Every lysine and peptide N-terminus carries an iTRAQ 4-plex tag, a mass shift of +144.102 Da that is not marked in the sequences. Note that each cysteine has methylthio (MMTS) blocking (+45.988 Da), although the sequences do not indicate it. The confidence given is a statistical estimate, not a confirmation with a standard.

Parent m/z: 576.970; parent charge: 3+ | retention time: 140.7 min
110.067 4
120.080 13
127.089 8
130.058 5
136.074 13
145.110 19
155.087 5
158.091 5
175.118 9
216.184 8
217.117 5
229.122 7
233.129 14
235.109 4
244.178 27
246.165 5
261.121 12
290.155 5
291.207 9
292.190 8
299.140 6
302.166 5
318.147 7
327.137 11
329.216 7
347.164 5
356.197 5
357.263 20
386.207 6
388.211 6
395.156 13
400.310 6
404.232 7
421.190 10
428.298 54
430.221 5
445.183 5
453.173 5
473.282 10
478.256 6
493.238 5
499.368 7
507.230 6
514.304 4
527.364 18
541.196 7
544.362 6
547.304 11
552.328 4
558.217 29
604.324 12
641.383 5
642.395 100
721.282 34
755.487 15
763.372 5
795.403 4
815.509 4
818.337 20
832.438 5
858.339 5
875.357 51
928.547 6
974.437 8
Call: VLAVDLVGPYYCAR
How sure: confident
Modifications: only the fixed ones
Molecular formula: C76[13C]3H125N18[15N]O20S2
Theoretical neutral mass: 1727.8861 Da
Intensity explained: 64%
Cleavages seen: 12 of 13
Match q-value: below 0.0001
Source protein: SDR family NAD(P)-dependent oxidoreductase (DN052_00175, A0A2W1K4D3)
Protein positions: 114-127
Taxon: Acidithiobacillus ferrooxidans
Precursor neutral mass: 1727.888 Da
What each peak is:
y1	175.118
y3	395.156
y4	558.217
y5	721.282
y6	818.337
y7	875.357
y8	974.437
b1	244.178
b2	357.263
b3	428.298
b4	527.364
b5	642.395
b6	755.487
y1-NH3	158.091
y4-NH3	541.196
y7-NH3	858.339
a1	216.184
a3	400.310
internal YY-CO	299.140
internal GPY	318.147
internal YY	327.137
Y immonium	136.074
whole tag	145.110

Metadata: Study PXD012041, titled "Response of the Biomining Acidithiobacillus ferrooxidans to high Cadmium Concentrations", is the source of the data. Taxonomy: Acidithiobacillus ferrooxidans ATCC 53993. Experimental condition: strain: ATCC 53993; material: cells; itraq mix: control (114), adapted to 100 mM CdSO4 (115), 60 min shock in 75 mM CdSO4 (116). Digested with trypsin. Acquisition was done on TripleTOF 5600.